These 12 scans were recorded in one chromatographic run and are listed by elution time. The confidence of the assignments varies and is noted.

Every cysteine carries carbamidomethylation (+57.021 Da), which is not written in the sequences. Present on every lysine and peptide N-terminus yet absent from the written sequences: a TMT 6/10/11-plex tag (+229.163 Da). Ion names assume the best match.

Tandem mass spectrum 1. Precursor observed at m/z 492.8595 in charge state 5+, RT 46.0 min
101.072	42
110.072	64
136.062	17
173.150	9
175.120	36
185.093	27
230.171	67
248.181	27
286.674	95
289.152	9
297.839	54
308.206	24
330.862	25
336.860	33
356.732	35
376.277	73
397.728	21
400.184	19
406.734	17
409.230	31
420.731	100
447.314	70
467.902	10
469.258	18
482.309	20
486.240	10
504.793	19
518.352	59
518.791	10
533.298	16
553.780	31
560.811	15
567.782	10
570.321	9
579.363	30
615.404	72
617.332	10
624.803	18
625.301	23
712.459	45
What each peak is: 376.277: y1, 447.314: y2, 518.352: y3, 615.404: y4, 308.206: y4^2, 712.459: y5, 356.732: y5^2, 567.782: b8^2, 624.803: b9^2, 570.321: b3-17, 420.731: b6-98^2, 469.258: b7-98^2, 518.791: b8-98^2, 185.093: internal PS, 400.184: internal NTPS, 101.072: imm. Q, 230.171: intact tag, 625.301: b9^2 M+1
Candidate sequences: {"NSRPSS[Phospho]PVNTPSSQPPAAK": 0.85, "NSRPS[Phospho]SPVNTPSSQPPAAK": 0.10}
Share of listed intensity explained: 55%
From protein: Protein enabled homolog (Enah, Q03173)

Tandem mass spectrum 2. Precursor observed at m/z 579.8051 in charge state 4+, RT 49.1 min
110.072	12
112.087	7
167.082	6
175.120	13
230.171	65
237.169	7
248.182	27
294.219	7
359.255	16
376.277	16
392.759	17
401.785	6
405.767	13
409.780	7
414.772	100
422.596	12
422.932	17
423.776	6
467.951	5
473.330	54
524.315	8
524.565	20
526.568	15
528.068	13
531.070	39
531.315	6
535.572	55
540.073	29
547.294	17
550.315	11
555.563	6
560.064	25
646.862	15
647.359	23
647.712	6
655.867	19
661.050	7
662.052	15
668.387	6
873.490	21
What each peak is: 376.277: y1, 473.330: y2, 237.169: y2^2, 873.490: y6, 294.219: b1^2, 646.862: y10-98^2, 414.772: b4-98^2, 112.087: imm. R-17, 230.171: intact tag, 647.359: y10-98^2 M+1
Candidate sequences: {"KGTT[Phospho]PPRS[Phospho]PESSPK": 0.75, "KGTT[Phospho]PPRSPESS[Phospho]PK": 0.05, "KGT[Phospho]TPPRS[Phospho]PESSPK": 0.05, "something else": 0.15}
From protein: Junctophilin-1 (Jph1, Q9ET80)

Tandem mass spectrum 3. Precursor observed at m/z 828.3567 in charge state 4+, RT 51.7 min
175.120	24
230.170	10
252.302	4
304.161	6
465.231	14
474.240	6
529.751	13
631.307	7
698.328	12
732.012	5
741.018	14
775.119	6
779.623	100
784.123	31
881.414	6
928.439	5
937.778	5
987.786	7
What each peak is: 175.120: y1, 304.161: y2, 631.307: y5, 474.240: b2, 465.231: b6^2, 529.751: b7^2, 928.439: b14^2, 230.170: intact tag
Candidate sequences: {"DEPSRDEPSQEAERAPS[Phospho]QPPS[Phospho]PTEER": 0.70, "DEPSRDEPS[Phospho]QEAERAPSQPPS[Phospho]PTEER": 0.15, "something else": 0.15}
From protein: Gem-associated protein 5 (Gemin5, Q8BX17)

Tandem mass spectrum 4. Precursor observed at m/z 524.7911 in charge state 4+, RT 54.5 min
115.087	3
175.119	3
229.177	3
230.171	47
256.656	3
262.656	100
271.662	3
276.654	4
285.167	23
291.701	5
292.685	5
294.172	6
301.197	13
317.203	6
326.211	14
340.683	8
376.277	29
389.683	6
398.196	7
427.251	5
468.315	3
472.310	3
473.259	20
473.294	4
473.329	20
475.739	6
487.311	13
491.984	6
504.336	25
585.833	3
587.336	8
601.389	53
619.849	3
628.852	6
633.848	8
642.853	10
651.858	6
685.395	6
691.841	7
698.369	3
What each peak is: 376.277: y1, 504.336: y2, 601.389: y3, 301.197: y3^2, 317.203: b1, 691.841: b8^2, 487.311: y2-17, 292.685: y3-17^2, 473.259: b3-98, 698.369: b5-98, 585.833: b7-98^2, 642.853: b8-98^2, 587.336: internal DKN, 230.171: intact tag
Candidate sequences: {"SSS[Phospho]PQDKNLPQK": 0.75, "SS[Phospho]SPQDKNLPQK": 0.20}
From protein: E3 ubiquitin-protein ligase MYCBP2 (Mycbp2, Q7TPH6)

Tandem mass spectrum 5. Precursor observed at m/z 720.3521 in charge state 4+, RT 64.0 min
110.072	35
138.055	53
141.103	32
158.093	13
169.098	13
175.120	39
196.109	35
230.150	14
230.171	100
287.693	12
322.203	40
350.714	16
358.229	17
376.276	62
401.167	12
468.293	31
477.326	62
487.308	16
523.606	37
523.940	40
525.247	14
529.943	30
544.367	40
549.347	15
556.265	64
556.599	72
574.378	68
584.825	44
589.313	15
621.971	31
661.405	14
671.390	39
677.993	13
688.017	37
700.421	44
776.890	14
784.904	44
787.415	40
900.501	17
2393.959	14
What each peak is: 376.276: y1, 477.326: y2, 574.378: y3, 287.693: y3^2, 358.229: b1, 787.415: b6, 556.265: b13^3, 322.203: y4-98^2, 700.421: y5-98, 350.714: y5-98^2, 900.501: y7-98, 584.825: b9-98^2, 784.904: b13-98^2, 401.167: internal PSTD, 230.171: intact tag, 556.599: b13^3 M+1
Candidate sequences: {"QASVGDRRS[Phospho]PSTDITAEGS[Phospho]PTK": 0.85, "something else": 0.15}
Share of listed intensity explained: 53%
From protein: Potassium voltage-gated channel subfamily KQT member 5 (Kcnq5, Q9JK45)

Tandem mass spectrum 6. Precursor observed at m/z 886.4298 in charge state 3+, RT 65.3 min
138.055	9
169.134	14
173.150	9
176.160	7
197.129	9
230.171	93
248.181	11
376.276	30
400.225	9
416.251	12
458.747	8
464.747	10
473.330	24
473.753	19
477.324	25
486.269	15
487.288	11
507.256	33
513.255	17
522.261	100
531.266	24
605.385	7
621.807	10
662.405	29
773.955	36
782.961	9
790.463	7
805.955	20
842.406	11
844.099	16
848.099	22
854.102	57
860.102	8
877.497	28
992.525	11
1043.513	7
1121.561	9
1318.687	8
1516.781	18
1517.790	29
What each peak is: 376.276: y1, 477.324: y2, 605.385: y3, 662.405: y4, 790.463: y5, 877.497: y6, 992.525: y7, 1121.561: y8, 1516.781: y13, 416.251: b1, 487.288: b2, 400.225: b5-98^2, 464.747: b6-98^2, 1043.513: b7-98, 522.261: b7-98^2, 621.807: b10-98^2, 230.171: intact tag, 1517.790: y13 M+1
Candidate sequences: {"WAS[Phospho]SREDAGAPVEDSQGQTK": 0.50, "WASS[Phospho]REDAGAPVEDSQGQTK": 0.45}
From protein: Secretogranin-1 (Chgb, P16014)

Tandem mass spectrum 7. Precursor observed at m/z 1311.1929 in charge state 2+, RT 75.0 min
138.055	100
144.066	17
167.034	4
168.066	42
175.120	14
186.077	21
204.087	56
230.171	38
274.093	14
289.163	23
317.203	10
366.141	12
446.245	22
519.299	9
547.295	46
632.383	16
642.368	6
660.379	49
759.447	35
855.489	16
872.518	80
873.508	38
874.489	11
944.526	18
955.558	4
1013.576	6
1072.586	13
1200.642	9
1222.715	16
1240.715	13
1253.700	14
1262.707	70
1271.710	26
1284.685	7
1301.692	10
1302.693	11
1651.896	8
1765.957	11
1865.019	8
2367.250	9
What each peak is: 175.120: y1, 289.163: y2, 872.518: y5, 317.203: b1, 446.245: b2, 547.295: b3, 660.379: b4, 759.447: b5, 944.526: b7, 1072.586: b8, 1200.642: b9, 1301.692: b10, 955.558: y6-98, 1222.715: y9-98, 642.368: b4-18, 1651.896: b14-98, 519.299: a3, 632.383: a4, 230.171: intact tag, 1302.693: b10 M+1
Candidate sequences: {"SETLVNAQQTPLGT[Phospho]PKENR": 0.98}
Share of listed intensity explained: 47%
From protein: Paralemmin-1 (Palm, Q9Z0P4)

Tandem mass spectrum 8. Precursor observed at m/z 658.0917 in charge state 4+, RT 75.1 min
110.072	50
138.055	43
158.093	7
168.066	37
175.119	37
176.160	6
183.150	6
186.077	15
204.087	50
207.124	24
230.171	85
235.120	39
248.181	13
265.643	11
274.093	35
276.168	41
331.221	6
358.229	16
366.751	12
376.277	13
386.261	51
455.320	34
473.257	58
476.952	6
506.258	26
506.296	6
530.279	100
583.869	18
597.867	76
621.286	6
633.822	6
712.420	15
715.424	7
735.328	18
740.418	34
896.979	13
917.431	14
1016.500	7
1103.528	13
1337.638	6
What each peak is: 175.119: y1, 276.168: y2, 506.258: y4, 621.286: y5, 735.328: y6, 358.229: b1, 473.257: b2, 530.279: b3, 740.418: b5, 597.867: b7^2, 476.952: b9^3, 158.093: y1-17, 917.431: y8-98, 1016.500: y9-98, 1103.528: y10-98, 1337.638: y12-98, 712.420: a5, 207.124: internal PH-28, 235.120: internal PH, 455.320: internal PK, 110.072: imm. H, 230.171: intact tag
Candidate sequences: {"QDGPLPKPHSVS[Phospho]LNDTETR": 0.98}
Share of listed intensity explained: 67%
From protein: Vesicle-associated membrane protein-associated protein A (Vapa, Q9WV55)

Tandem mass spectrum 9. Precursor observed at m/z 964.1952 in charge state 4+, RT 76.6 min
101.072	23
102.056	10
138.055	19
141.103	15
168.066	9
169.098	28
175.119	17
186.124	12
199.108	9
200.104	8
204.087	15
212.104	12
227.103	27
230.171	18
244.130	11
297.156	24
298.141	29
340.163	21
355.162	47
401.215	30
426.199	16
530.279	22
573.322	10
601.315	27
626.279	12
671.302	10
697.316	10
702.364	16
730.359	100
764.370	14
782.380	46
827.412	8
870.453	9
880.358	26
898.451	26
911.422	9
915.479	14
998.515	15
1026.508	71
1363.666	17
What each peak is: 175.119: y1, 401.215: y3, 880.358: y8, 530.279: b3, 601.315: b4, 730.359: b5, 827.412: b6, 898.451: b7, 1026.508: b8, 782.380: y8-98, 911.422: y9-98, 1363.666: y13-98, 573.322: a4, 702.364: a5, 870.453: a7, 998.515: a8, 141.103: internal PA-28, 169.098: internal PA, 199.108: internal EP-28, 200.104: internal QA, 212.104: internal PN, 227.103: internal EP, 297.156: internal PAQ, 298.141: internal AEP, 340.163: internal QPN, 355.162: internal QPE, 426.199: internal QAEP, 626.279: internal PEQAAE, 101.072: imm. Q, 102.056: imm. E, 230.171: intact tag
Candidate sequences: {"DGQAEPAQPEQAAEAPAESSAQPNQLEPGASS[Phospho]PER": 0.75, "DGQAEPAQPEQAAEAPAESSAQPNQLEPGAS[Phospho]SPER": 0.15}
From protein: Zinc finger and BTB domain-containing protein 20 (Zbtb20, Q8K0L9)

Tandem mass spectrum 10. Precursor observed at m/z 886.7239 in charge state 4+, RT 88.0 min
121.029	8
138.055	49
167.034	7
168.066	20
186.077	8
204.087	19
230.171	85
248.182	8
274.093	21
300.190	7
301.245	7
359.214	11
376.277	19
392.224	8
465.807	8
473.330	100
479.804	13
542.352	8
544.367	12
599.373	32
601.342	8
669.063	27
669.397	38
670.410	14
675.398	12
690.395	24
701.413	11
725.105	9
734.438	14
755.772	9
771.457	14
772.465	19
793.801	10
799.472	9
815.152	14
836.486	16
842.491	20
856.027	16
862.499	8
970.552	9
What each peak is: 376.277: y1, 473.330: y2, 359.214: b1, 601.342: b3, 479.804: b4^2, 542.352: y3-98, 599.373: y4-98, 300.190: y4-98^2, 670.410: y5-98, 771.457: y6-98, 842.491: y7-98, 970.552: y8-98, 230.171: intact tag
Candidate sequences: {"ELEKPM[Oxidation]QSKPQS[Phospho]PVIQATAGS[Phospho]PK": 0.80, "ELEKPM[Oxidation]QS[Phospho]KPQSPVIQATAGS[Phospho]PK": 0.20}
From protein: Brefeldin A-inhibited guanine nucleotide-exchange protein 2 (Arfgef2, A2A5R2)

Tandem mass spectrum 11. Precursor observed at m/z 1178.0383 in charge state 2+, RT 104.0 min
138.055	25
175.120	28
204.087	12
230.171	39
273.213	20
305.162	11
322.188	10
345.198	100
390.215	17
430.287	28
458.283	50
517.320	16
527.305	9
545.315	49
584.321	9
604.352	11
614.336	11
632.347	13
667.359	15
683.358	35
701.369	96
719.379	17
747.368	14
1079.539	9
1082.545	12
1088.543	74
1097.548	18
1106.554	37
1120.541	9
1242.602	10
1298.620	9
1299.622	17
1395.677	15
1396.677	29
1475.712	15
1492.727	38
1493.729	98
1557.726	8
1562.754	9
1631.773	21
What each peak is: 175.120: y1, 322.188: y2, 584.321: y4, 345.198: b1, 458.283: b2, 545.315: b3, 632.347: b4, 719.379: b5, 305.162: y2-17, 667.359: y5-64, 527.305: b3-18, 614.336: b4-18, 701.369: b5-18, 430.287: a2, 517.320: a3, 604.352: a4, 230.171: intact tag
Candidate sequences: {"DLSSSPPGPY[Phospho]GQEM[Oxidation]YVFR": 0.70, "DLSSS[Phospho]PPGPYGQEM[Oxidation]YVFR": 0.15, "something else": 0.15}
From protein: 5'-AMP-activated protein kinase subunit beta-2 (Prkab2, Q6PAM0)

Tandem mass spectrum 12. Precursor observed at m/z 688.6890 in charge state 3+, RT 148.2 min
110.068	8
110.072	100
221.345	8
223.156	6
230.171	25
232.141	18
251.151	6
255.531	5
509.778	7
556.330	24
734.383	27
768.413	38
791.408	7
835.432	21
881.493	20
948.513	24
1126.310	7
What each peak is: 232.141: y2, 734.383: y6, 835.432: y7, 948.513: y8, 556.330: b4-98, 768.413: b6-98, 881.493: b7-98, 509.778: b8-98^2, 223.156: internal LH-28, 251.151: internal LH, 110.072: imm. H, 230.171: intact tag
Candidate sequences: {"SAVS[Phospho]PDLHITPIYEGR": 0.70, "S[Phospho]AVSPDLHITPIYEGR": 0.15}
From protein: Plakophilin-4 (Pkp4, Q68FH0)

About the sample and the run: Taxonomy: Mus musculus. Digestion protease: trypsin. Fragment ions were generated by HCD.